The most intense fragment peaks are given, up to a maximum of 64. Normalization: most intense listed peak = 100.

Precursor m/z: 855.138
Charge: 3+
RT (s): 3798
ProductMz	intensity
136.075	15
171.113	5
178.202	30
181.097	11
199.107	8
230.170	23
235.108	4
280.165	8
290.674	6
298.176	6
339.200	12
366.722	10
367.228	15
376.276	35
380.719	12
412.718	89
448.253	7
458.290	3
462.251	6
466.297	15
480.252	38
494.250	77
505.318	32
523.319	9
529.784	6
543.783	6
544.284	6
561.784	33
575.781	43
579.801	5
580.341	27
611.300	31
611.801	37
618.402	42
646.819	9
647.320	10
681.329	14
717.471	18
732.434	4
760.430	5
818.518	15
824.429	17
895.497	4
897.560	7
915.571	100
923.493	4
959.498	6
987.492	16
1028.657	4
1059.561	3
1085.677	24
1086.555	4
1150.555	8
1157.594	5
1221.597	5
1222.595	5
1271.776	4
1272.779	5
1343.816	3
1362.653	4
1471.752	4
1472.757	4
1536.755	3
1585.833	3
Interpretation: (tmt)-HVGGPM(ox)YYAASVGLPTVLEK(tmt) (99%)
Modifications: a TMT 6/10/11-plex tag on the N-terminus, oxidation on M6 and a TMT 6/10/11-plex tag on K20 | Chemical formula: C112[13C]8H189N25[15N]2O32S | Monoisotopic mass: 2562.3922 Da | Bonds covered: 18 of 19 | Neutral mass: 2562.392 Da | Residues the ladder does not order: S11-V12
Ion assignments: 136.075 [imm. Y] | 171.113 [int. GL] | 181.097 [int. PT-H2O] | 199.107 [int. PT] | 230.170 [tag ion] | 235.108 [int. YA] | 280.165 [int. PTV-H2O] | 290.674 [b4++] | 298.176 [int. PTV] | 339.200 [b5++] | 367.228 [b1] | 376.276 [y1] | 412.718 [b6++] | 458.290 [y6++] | 466.297 [b2] | 494.250 [b7++] | 505.318 [y2] | 523.319 [b3] | 575.781 [b8++] | 580.341 [b4] | 611.300 [b9++] | 611.801 [b9++ M+1] | 618.402 [y3] | 646.819 [b10++] | 647.320 [b10++ M+1] | 681.329 [b11-H2O++] | 717.471 [y4] | 760.430 [b6-CH4SO] | 818.518 [y5] | 824.429 [b6] | 897.560 [y6-H2O] | 915.571 [y6] | 923.493 [b7-CH4SO] | 959.498 [a7] | 987.492 [b7] | 1028.657 [y7] | 1085.677 [y8] | 1086.555 [b8-CH4SO] | 1150.555 [b8] | 1157.594 [b9-CH4SO] | 1221.597 [b9] | 1222.595 [b9 M+1] | 1271.776 [y10] | 1272.779 [y10 M+1] | 1471.752 [b13-CH4SO] | 1472.757 [b13-CH4SO M+1]

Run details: The sample was sourced from Mus musculus. Experimental condition: run type: fraction series; material: liver; genotype: Hlcs floxed; time: 24 h fasted; tmt mix: eGFP-injected control and iCre-injected Hlcs liver knockout; fraction: 10. Digestion of the proteins employed trypsin. Instrument = Orbitrap Fusion Lumos; fragmentation = HCD.